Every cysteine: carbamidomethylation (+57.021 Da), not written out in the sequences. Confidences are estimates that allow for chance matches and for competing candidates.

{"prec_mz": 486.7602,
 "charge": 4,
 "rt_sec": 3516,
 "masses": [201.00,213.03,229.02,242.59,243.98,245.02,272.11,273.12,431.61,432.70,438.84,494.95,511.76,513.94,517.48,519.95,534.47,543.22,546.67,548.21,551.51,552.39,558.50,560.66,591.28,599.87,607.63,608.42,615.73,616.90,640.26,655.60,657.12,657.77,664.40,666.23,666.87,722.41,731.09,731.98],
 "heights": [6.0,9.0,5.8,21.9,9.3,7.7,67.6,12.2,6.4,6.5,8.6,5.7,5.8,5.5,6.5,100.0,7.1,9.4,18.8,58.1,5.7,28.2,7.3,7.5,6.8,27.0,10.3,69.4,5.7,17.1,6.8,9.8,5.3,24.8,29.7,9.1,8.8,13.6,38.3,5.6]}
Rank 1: DIVKIAKQNGYTEPDPR
Match confidence: 0.99
Mods: none; Chemical formula: C85H138N24O28; Matched intensity: 36%; Bond coverage: 7 of 16; Organism: Schizosaccharomyces pombe; Precursor neutral mass: 1943.012 Da
Annotation:
229.02 b2
242.59 y4^2
272.11 y2
519.95 b14^3
534.47 b10^2
640.26 b6
666.23 b12^2
731.09 b13^2

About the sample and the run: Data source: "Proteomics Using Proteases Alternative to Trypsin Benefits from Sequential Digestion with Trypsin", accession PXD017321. Species: Schizosaccharomyces pombe OY26. Peptides were fragmented with CID and the spectra were recorded on LTQ Orbitrap Elite. Fragment m/z values are accurate only to about 0.5.